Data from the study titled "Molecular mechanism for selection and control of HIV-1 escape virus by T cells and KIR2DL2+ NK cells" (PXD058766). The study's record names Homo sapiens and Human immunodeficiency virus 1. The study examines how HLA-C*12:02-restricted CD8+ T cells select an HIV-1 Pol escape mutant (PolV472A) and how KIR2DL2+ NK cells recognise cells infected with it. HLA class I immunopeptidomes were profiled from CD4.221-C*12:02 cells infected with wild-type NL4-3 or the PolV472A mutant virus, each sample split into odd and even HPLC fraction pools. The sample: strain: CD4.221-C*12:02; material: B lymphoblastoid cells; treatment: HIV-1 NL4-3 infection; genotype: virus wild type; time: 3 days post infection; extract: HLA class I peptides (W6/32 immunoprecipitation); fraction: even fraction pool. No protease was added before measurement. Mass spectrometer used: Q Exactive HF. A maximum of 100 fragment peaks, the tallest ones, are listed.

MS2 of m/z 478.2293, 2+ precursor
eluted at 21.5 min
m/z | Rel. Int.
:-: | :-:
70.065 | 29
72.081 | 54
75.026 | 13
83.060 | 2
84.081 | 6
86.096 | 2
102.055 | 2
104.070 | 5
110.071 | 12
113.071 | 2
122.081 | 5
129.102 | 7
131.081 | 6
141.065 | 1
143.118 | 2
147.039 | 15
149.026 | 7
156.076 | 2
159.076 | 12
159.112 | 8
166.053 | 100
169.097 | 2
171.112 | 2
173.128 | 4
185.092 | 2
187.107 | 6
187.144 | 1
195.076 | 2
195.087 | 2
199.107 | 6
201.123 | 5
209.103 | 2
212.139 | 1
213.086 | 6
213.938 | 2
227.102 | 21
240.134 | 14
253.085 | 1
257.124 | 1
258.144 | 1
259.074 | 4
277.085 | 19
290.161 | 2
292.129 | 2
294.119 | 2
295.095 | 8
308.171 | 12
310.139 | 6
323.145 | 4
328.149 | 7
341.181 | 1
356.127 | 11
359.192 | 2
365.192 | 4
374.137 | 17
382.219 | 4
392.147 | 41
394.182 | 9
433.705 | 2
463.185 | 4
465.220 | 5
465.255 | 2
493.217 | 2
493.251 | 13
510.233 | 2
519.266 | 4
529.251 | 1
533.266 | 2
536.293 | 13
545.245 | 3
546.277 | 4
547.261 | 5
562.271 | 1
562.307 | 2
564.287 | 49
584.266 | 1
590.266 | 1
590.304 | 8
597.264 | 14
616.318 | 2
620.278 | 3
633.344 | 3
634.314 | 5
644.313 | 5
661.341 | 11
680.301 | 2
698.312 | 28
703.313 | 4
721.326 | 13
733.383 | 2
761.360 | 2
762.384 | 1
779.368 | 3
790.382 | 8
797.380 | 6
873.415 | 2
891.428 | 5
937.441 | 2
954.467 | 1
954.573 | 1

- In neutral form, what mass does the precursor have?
  Computed: 954.444 Da. Method: (m/z − 1.00728) × 2.

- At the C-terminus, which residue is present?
  M (methionine).

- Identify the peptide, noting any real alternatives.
  1) ASVTSRTSM(ox) (99%)

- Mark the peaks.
  72.081 -> immonium V, 102.055 -> y1-CH4SO, 131.081 -> a2, 141.065 -> b2-H2O, 159.076 -> b2, 166.053 -> y1, 240.134 -> b3-H2O, 253.085 -> y2, 258.144 -> b3, 341.181 -> b4-H2O, 359.192 -> b4, 433.705 -> y8-H2O^2+, 510.233 -> y4, 533.266 -> y5-CH4SO, 597.264 -> y5, 634.314 -> y6-CH4SO, 680.301 -> y6-H2O, 698.312 -> y6, 733.383 -> y7-CH4SO, 779.368 -> y7-H2O, 797.380 -> y7

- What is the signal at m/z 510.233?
  Identity of m/z 510.233: y4 - the last 4 residues (RTSM), charge 1+.

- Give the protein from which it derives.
  Mitofusin-1 (MFN1, Q8IWA4, Homo sapiens), residues 589 to 597.

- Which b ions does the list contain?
  b2, b3 and b4.

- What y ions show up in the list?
  y1, y2, y4, y5, y6 and y7.